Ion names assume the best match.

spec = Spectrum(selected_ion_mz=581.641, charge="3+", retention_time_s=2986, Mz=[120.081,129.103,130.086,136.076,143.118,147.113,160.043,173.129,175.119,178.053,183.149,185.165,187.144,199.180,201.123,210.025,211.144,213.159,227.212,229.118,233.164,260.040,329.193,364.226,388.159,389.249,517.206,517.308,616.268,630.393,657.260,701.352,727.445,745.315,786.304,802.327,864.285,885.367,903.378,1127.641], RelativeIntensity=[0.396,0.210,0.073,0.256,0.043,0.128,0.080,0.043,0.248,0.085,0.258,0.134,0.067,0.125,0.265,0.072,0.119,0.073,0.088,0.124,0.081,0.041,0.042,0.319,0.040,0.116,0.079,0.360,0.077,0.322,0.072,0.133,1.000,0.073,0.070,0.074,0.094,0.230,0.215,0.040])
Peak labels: 175.119 is y1; 389.249 is y3; 517.308 is y4; 630.393 is y5; 727.445 is y6; 364.226 is y6²⁺; 1127.641 is y10; 229.118 is b2; 616.268 is b5; 745.315 is b6; 802.327 is b7; 903.378 is b8; 885.367 is b8-H2O; 201.123 is a2; 183.149 is internal IP-CO; 211.144 is internal IP; 388.159 is internal SYH; 517.206 is internal ESYH; 136.076 is immonium Y
Interpretation: VESYHEGTIPLQTLR
Reliability: 99%
PTMs: none | Elemental formula: C77H123N21O25 | Monoisotopic mass: 1741.8999 Da | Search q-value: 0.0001 | Observed mass: 1741.901 Da | Residues the ladder does not order: V1-E2, S3-H5, T13-L14

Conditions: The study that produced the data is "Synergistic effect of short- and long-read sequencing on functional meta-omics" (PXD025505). Sample details: organism: human gut metagenome; material: feces; clinical group: healthy; extract: protein fraction from sequential DNA/RNA/protein extraction, in-gel tryptic digest. Protease used: trypsin. Acquisition was done on Q Exactive HF.